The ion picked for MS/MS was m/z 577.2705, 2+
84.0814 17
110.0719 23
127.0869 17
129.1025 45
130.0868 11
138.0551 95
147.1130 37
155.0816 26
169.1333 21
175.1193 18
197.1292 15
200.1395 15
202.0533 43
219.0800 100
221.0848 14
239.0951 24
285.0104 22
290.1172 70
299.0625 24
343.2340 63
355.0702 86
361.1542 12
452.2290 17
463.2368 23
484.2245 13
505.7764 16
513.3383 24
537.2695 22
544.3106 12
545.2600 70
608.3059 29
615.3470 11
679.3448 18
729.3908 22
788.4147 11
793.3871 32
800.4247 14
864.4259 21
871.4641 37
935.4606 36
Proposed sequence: AM[Oxidation]AANAASGM[Oxidation]VK (99%)
Modified residues: oxidation on M2 and oxidation on M10; Chemical formula: C45H80N14O17S2; Calculated mass: 1152.5267 Da; Matched intensity: 47%; Backbone bonds with an ion: 7 of 11; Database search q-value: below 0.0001; Neutral mass: 1152.526 Da
Labelled peaks: 147.11 (y1) | 537.27 (y5) | 608.31 (y6) | 679.34 (y7) | 793.39 (y8) | 864.43 (y9) | 935.46 (y10) | 219.08 (b2) | 290.12 (b3) | 361.15 (b4) | 129.10 (y1-H2O) | 130.09 (y1-NH3) | 544.31 (y6-CH4SO) | 615.35 (y7-CH4SO) | 729.39 (y8-CH4SO) | 800.42 (y9-CH4SO) | 871.46 (y10-CH4SO) | 155.08 (b2-CH4SO) | 84.08 (immonium K-NH3)

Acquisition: Protease: trypsin. Measured on Q Exactive HF-X (HCD).